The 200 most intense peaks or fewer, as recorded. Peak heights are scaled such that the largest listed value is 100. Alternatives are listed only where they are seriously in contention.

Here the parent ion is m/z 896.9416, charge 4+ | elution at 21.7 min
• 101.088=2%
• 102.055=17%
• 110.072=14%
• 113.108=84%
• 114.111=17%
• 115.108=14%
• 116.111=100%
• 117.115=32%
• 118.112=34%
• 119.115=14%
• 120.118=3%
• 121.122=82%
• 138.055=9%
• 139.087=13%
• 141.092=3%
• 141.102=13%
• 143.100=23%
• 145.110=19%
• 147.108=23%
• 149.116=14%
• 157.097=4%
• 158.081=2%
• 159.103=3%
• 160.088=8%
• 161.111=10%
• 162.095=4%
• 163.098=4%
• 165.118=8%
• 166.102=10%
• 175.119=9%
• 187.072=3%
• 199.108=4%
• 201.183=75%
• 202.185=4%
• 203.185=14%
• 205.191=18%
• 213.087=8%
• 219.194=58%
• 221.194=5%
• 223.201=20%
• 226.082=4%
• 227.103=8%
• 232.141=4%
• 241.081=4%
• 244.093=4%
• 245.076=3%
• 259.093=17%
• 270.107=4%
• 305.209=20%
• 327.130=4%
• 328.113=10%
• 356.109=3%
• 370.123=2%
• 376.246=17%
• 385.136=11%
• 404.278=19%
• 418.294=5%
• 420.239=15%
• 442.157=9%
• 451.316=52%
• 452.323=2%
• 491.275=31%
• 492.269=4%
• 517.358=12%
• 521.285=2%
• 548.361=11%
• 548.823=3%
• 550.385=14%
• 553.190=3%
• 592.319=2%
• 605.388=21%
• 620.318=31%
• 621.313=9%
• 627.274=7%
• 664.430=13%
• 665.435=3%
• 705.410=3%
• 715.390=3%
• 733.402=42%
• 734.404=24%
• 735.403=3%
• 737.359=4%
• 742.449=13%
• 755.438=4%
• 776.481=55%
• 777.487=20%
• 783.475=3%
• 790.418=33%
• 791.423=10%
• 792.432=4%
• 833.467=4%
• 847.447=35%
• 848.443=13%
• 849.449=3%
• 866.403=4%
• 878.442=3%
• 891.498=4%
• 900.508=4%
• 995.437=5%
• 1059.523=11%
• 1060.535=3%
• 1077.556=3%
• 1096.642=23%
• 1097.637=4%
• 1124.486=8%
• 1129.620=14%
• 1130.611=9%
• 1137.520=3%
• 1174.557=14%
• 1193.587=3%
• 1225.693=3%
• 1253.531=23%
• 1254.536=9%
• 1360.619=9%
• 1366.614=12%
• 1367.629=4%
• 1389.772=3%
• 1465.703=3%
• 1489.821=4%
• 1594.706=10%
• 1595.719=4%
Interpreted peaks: y1+ +K(+304.21) (451.316) | y2+ +V (550.385) | y4+ +PE (776.481) | y5+ +D (891.498) | y8++ +GEK(+304.21) (755.438) | b1+ +(+304.21)-A (376.246) | b2+ +D (491.275) | b3+ +E (620.318) | b4+ +L (733.402) | b5+ +G (790.418) | b6+ +G (847.447) | b8+ +PD (1059.523) | b9+ +D (1174.557) | b11+ +GE (1360.619) | b4-H2O+ (715.390) | a3+ (592.319) | a4+ (705.410) | internal-GPD (270.107) | internal-GGPD (327.130) | internal-PDD (328.113) | internal-GPDD (385.136) | immonium E (102.055) | tag ion (305.209) | reporter ion (113.108) | reporter ion (114.111) | reporter ion (115.108) | reporter ion (116.111) | reporter ion (117.115) | reporter ion (118.112) | reporter ion (119.115) | reporter ion (120.118) | reporter ion (121.122) | y1+ isotope (452.323) | b4+ isotope (734.404) | b4+ 2nd isotope (735.403) | y4+ isotope (777.487) | b5+ isotope (791.423) | b5+ 2nd isotope (792.432) | b6+ isotope (848.443) | b6+ 2nd isotope (849.449) | b8+ isotope (1060.535)
Peptide call: (+304.21)-ADELGGPDDGENEEEDVGEK(+304.21)DPEVK(+304.21) [almost certain]
Modifications: an iTRAQ 8-plex tag on the N-terminus, an iTRAQ 8-plex tag on K20 and an iTRAQ 8-plex tag on K25
Chemical formula: C129[13C]21H238N37[15N]3O60
Share of listed intensity explained: 53%
From protein: protein disulfide-isomerase (A0A3Q1E9F7)
Species: Acanthochromis polyacanthus

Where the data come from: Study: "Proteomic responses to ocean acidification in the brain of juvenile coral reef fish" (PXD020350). Species: Acanthochromis polyacanthus. The sample: material: whole brain; time: juvenile, 5 weeks old; extract: protein, tryptic peptides, SCX fractionated; mixed channels: control and elevated CO2 (short-term, long-term, inter-generational) for sensitive and tolerant parental phenotypes. Proteolysis: trypsin. Spectra from Q Exactive HF.